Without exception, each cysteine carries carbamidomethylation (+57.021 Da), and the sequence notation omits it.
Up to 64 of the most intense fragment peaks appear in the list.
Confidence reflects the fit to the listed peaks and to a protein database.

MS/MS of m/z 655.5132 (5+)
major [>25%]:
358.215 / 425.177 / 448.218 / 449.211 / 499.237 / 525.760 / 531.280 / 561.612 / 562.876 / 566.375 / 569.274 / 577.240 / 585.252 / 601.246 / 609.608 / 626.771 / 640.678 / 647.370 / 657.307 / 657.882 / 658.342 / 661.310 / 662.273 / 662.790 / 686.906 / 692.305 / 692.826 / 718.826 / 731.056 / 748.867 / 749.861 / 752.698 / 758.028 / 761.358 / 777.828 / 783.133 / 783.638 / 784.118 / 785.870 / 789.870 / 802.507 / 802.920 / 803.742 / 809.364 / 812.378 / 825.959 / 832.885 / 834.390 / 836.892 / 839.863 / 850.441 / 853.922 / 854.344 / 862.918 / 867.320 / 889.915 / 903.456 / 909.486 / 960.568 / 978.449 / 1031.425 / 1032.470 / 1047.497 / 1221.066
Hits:
#1 SGPNRSEEEEHAILDLILTHDCPENLER (probable)
Precursor error: -2.2 ppm | Matched intensity: 15% | Source protein: Gelsolin-like domain-containing protein (NEF87_000666, A0ABY6HLJ2) | Protein positions: 215-242 | Species: Candidatus Lokiarchaeum | Measured neutral mass: 3272.530 Da
Matched peaks:
y4 531.280
y9^2 585.252
y12^2 748.867
y14^2 862.918
b11^2 626.771
b12^2 662.273
b13^2 718.826
b15^2 832.885
y14-H2O^2 853.922

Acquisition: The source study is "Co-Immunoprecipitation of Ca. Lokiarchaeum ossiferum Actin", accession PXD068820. The origin of the sample is Candidatus Lokiarchaeum ossiferum. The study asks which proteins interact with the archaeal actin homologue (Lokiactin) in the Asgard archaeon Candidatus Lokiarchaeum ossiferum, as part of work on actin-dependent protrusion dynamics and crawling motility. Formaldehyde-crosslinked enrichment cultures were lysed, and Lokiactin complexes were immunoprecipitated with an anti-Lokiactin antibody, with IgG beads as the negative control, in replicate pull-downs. Conditions of this sample: material: formaldehyde-crosslinked cell lysate; treatment: anti-Lokiactin antibody pull-down; extract: immunoprecipitation, on-bead digest. Digestion enzyme: trypsin. Mass spectrometer: timsTOF HT.